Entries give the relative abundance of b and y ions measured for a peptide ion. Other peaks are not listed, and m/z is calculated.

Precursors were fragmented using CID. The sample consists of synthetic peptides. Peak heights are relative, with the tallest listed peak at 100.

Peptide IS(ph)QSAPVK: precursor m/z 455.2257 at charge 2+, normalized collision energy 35
147.1128 24 y1
246.1812 7 y2
251.1552 2 y5(2+)
281.0897 28 b2
315.1845 16 y6(2+)
343.2340 100 y3
398.6837 35 y7(2+)
409.1483 10 b3
414.2711 34 y4
496.1803 6 b4
501.3031 65 y5
567.2174 14 b5
629.3617 64 y6
664.2702 3 b6
763.3386 21 b7
796.3600 45 y7

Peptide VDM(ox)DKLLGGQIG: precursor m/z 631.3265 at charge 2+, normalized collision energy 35
189.1234 3 y2
215.1026 1 b2
317.1819 3 y3
362.1380 2 b3
374.2034 7 y4
431.2249 24 y5
444.7284 1 b8(2+)
450.7611 1 y9(2+)
473.2391 4 b9(2+)
477.1650 5 b4
524.2788 18 y10(2+)
537.2684 92 b10(2+)
544.3090 32 y6
581.7922 9 y11(2+)
593.8105 100 b11(2+)
605.2599 16 b5
657.3930 5 y7
718.3440 23 b6
785.4880 5 y8
831.4280 91 b7
888.4495 24 b8
900.5149 7 y9
945.4710 11 b9
1047.5503 3 y10
1073.5295 45 b10

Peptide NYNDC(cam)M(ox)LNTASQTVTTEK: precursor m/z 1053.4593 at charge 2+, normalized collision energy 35
377.2031 12 y3
392.1565 2 b3
478.2508 66 y4
507.1834 7 b4
577.3192 13 y5
667.2141 4 b5
678.3668 33 y6
800.3713 8 y14(2+)
806.4254 20 y7
814.2495 9 b6
857.8848 4 y15(2+)
893.4575 100 y8
914.9062 29 y16(2+)
927.3335 21 b7
964.4946 48 y9
996.4379 9 y17(2+)
1041.3765 13 b8
1065.5422 43 y10
1142.4241 11 b9
1179.5852 81 y11
1213.4612 19 b10
1292.6692 25 y12
1300.4933 5 b11
1428.5519 10 b12
1439.7046 16 y13
1529.5995 7 b13
1599.7352 18 y14
1628.6680 19 b14
1714.7622 17 y15
1729.7156 7 b15
1828.8052 2 y16
1830.7633 2 b16
1959.8059 4 b17

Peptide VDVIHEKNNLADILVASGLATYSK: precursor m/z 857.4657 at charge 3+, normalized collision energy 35
314.1711 5 b3
341.6921 2 y6(2+)
370.2029 4 y7(2+)
397.2082 9 y3
411.2294 1 b7(2+)
413.7189 4 y8(2+)
427.2551 3 b4
449.2375 1 y9(2+)
468.2509 1 b8(2+)
498.2558 24 y4
525.2723 3 b9(2+)
555.3137 7 y11(2+)
564.3140 5 b5
569.2930 15 y5
581.8144 5 b10(2+)
617.3329 10 b11(2+)
669.3692 6 y13(2+)
674.8464 17 b12(2+)
682.3770 18 y6
693.3566 33 b6
704.8878 4 y14(2+)
731.3884 70 b13(2+)
739.3985 66 y7
761.4298 6 y15(2+)
787.9305 95 b14(2+)
818.4512 7 y16(2+)
821.4516 12 b7
826.4305 63 y8
837.4647 100 b15(2+)
872.9832 34 b16(2+)
875.4727 3 y17(2+)
897.4677 63 y9
916.4993 81 b17(2+)
935.4945 7 b8
939.5202 4 y18(2+)
945.0100 19 b18(2+)
996.5360 65 y10
1001.5520 32 b19(2+)
1004.0415 4 y19(2+)
1037.0706 68 b20(2+)
1049.5375 8 b9
1072.5709 10 y20(2+)
1087.5944 29 b21(2+)
1109.6201 28 y11
1162.6215 10 b10
1169.1261 7 b22(2+)
1178.6472 5 y22(2+)
1212.6421 13 b23(2+)
1222.7042 9 y12
1233.6586 5 b11
1236.1606 2 y23(2+)
1337.7311 5 y13
1348.6855 2 b12
1408.7682 2 y14
1461.7697 1 b13

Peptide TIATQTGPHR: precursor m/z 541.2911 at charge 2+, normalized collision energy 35
175.1190 6 y1
215.1390 18 b2
286.1761 8 b3
312.1779 2 y2
348.1828 2 y6(2+)
387.2238 5 b4
398.7067 10 y7(2+)
409.2306 21 y3
434.2252 100 y8(2+)
466.2521 33 y4
490.7672 7 y9(2+)
515.2824 9 b5
567.2997 36 y5
616.3301 4 b6
673.3515 2 b7
695.3583 20 y6
796.4060 28 y7
867.4431 77 y8
907.4632 12 b9